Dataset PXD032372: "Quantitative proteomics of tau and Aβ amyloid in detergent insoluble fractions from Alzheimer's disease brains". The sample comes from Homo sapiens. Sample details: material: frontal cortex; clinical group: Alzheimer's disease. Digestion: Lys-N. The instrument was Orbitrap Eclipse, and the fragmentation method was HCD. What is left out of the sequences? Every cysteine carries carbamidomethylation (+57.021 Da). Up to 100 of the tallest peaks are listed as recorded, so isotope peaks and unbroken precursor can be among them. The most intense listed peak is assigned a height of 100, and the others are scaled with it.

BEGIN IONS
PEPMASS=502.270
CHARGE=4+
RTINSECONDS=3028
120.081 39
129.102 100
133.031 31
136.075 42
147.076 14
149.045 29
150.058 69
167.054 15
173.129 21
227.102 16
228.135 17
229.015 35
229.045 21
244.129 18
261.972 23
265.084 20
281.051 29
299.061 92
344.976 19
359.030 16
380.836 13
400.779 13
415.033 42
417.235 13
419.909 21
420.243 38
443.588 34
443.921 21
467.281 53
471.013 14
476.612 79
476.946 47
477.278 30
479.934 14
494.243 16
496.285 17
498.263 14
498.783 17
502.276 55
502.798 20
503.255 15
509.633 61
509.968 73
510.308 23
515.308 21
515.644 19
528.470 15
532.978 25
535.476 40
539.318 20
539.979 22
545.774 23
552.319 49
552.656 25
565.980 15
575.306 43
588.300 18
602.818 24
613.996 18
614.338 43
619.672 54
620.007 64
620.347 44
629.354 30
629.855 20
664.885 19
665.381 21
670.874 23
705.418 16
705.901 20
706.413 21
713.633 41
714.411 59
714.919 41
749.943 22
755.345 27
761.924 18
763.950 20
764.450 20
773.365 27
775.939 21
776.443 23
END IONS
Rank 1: KRLIGRRFDDAVVQSDM
Probability correct: 0.90
Modified residues: none
Chemical formula: C85H144N28O26S
Monoisotopic mass: 2005.0527 Da
Intensity explained: 40%
Observed mass: 2005.051 Da
Fragment ions: 150.058 -> y1 | 265.084 -> y2 | 629.354 -> b10++ | 419.909 -> b10+++ | 443.588 -> b11+++ | 714.411 -> b12++ | 476.612 -> b12+++ | 763.950 -> b13++ | 509.633 -> b13+++ | 552.319 -> b14+++ | 619.672 -> b16+++ | 705.901 -> b12-NH3++ | 575.306 -> internal-RRFD | 120.081 -> imm F | 443.921 -> b11+++ isotope | 476.946 -> b12+++ isotope | 477.278 -> b12+++ 2nd isotope | 509.968 -> b13+++ isotope | 552.656 -> b14+++ isotope | 620.007 -> b16+++ isotope | 620.347 -> b16+++ 2nd isotope | 629.855 -> b10++ isotope | 714.919 -> b12++ isotope | 764.450 -> b13++ isotope